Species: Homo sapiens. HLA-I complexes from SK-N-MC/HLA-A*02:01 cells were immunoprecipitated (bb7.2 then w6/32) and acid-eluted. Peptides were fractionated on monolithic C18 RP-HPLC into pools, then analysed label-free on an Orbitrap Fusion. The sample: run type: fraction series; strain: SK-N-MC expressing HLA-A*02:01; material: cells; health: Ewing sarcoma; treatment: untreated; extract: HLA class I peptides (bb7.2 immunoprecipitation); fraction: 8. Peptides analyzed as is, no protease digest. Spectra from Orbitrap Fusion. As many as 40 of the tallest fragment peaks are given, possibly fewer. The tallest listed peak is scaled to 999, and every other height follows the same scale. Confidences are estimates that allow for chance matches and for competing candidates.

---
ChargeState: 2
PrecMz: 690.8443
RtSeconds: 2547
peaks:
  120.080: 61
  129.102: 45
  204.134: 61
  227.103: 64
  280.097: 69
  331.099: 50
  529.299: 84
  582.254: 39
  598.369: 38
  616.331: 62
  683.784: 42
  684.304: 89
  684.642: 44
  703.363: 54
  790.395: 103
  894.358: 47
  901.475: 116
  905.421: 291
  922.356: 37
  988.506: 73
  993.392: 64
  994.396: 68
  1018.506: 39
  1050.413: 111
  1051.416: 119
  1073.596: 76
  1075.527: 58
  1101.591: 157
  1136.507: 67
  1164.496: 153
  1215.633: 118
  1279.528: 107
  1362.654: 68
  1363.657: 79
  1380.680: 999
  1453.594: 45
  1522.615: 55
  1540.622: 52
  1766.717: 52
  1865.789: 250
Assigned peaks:
| m/z | ion |
|---|---|
| 280.10 | y2 |
| 598.37 | b5 |
| 901.48 | b8 |
| 988.51 | b9 |
| 1101.59 | b10 |
| 1215.63 | b11 |
| 894.36 | y8-NH3 |
| 1073.60 | a10 |
| 1380.68 | parent |
Candidates, best first:
  RILSQSTDSLNM[Oxidation] (90%)
Chemical formula: C55H97N17O22S | Calculated monoisotopic mass: 1379.6715 Da | Precursor mass error: +1.9 ppm | Bond coverage: 5 of 11 | Protein match: Rho guanine nucleotide exchange factor 2 (ARHGEF2, Q92974) | Location: 169-180 | Species: Homo sapiens | Measured neutral mass: 1379.674 Da | Order not shown by the fragments: R1-Q5, S6-D8